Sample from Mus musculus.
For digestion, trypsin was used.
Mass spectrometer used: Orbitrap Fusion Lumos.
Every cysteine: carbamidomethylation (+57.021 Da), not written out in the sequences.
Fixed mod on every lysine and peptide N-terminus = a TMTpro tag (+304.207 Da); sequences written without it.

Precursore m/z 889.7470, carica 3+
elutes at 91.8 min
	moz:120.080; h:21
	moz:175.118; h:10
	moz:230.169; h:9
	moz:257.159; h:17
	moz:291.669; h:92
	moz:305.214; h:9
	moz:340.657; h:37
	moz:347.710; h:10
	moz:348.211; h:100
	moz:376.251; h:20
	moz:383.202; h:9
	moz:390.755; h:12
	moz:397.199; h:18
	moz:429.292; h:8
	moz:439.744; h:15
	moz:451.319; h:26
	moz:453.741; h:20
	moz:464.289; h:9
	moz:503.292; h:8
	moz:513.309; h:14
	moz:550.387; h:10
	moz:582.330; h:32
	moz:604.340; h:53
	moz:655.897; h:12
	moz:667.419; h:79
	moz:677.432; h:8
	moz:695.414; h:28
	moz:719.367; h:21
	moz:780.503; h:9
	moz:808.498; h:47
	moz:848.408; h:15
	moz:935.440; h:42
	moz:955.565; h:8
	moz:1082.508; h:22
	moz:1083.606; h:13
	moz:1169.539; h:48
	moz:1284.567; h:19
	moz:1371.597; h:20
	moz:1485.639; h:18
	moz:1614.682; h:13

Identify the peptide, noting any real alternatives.
AHS[+79.9663]LLFENSDSFSEDTGTLGR
Reliability: high

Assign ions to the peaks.
120.080 = immonium F; 175.118 = y1; 257.159 = b2²⁺; 291.669 = b3-H3PO4²⁺; 305.214 = cleaved tag; 340.657 = b3²⁺; 348.211 = b4-H3PO4²⁺; 376.251 = b1; 397.199 = b4²⁺; 453.741 = b5²⁺; 503.292 = y5; 513.309 = b2; 582.330 = b3-H3PO4; 604.340 = y6; 695.414 = b4-H3PO4; 719.367 = y7; 808.498 = b5-H3PO4; 848.408 = y8; 935.440 = y9; 955.565 = b6-H3PO4; 1082.508 = y10; 1169.539 = y11; 1284.567 = y12; 1371.597 = y13; 1485.639 = y14; 1614.682 = y15

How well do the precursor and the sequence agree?
The m/z calculates to 889.7468, so the error is +0.2 ppm.